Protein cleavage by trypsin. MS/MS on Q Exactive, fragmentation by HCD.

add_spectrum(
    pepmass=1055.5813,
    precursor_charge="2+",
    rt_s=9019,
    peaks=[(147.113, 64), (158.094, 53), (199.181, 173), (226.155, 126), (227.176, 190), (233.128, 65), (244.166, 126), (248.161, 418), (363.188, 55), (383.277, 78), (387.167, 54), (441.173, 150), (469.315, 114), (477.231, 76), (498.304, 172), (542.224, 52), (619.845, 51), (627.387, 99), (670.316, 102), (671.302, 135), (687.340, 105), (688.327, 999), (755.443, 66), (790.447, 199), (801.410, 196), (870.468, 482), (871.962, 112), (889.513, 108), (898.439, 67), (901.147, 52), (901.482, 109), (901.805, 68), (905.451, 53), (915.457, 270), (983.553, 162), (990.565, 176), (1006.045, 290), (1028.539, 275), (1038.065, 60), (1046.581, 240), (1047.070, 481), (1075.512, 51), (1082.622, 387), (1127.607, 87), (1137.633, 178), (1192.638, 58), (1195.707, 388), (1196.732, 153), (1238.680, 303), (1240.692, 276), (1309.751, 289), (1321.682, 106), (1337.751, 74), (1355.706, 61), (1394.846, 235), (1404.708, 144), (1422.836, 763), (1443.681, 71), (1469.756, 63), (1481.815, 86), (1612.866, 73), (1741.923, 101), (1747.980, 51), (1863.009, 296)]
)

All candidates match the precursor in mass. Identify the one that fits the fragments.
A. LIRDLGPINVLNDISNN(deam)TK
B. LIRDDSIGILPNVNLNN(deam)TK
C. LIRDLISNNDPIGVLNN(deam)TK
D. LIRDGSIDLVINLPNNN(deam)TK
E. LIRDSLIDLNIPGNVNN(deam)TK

The answer is D.

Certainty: very strong, 99%
Peak labels: {"688.327": "y6", "1422.836": "b13", "870.468": "b8", "1047.070": "prec-NH3^2", "248.161": "y2", "1195.707": "b11", "1082.622": "b10", "1863.009": "b17", "1309.751": "b12", "1240.692": "y11", "1028.539": "y9", "915.457": "y8", "1046.581": "prec-H2O^2", "1394.846": "a13", "801.410": "y7", "227.176": "b2", "199.181": "a2", "498.304": "b4", "983.553": "b9", "441.173": "internal PNNN(deam)", "671.302": "y6-NH3", "670.316": "y6-H2O", "1127.607": "y10", "383.277": "b3", "477.231": "y4", "1612.866": "y15", "755.443": "b7", "147.113": "y1", "363.188": "y3", "542.224": "internal PNNN(deam)T", "1747.980": "b16"}